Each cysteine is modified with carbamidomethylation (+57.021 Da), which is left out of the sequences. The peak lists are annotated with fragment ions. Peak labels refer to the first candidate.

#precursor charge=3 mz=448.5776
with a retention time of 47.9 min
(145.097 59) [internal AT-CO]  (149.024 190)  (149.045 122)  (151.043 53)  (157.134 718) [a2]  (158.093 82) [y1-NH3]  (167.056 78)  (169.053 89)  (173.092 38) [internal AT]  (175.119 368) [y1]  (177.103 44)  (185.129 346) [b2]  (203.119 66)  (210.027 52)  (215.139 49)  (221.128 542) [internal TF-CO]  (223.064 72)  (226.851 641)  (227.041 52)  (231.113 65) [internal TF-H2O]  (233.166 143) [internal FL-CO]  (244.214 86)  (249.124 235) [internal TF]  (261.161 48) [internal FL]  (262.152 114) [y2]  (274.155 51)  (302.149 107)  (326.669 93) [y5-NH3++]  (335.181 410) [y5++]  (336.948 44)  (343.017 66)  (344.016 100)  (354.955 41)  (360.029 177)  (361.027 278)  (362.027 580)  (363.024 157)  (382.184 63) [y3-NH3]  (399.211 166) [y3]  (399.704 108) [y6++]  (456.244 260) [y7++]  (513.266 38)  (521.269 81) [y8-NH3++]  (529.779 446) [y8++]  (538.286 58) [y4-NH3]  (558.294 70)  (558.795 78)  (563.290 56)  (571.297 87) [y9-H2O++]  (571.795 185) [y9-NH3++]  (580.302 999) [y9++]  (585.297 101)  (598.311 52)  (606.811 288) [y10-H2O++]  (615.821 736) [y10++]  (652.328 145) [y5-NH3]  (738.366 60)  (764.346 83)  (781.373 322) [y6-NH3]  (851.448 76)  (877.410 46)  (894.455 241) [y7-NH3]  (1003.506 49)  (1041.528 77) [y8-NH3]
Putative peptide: LATFLENRHSR (high)
Chemical formula: C58H94N20O17; Precursor mass error: +0.3 ppm; Explained intensity: 66%; Measured neutral mass: 1342.711 Da; Stretches of unproven order: N7-R8

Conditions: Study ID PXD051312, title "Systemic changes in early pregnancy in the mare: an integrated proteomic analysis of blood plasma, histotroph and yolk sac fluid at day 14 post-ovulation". Species: Equus caballus. Experimental condition: health: non-pregnant; time: day 14 post-ovulation. Digestion of the proteins employed trypsin. Fragmentation = HCD.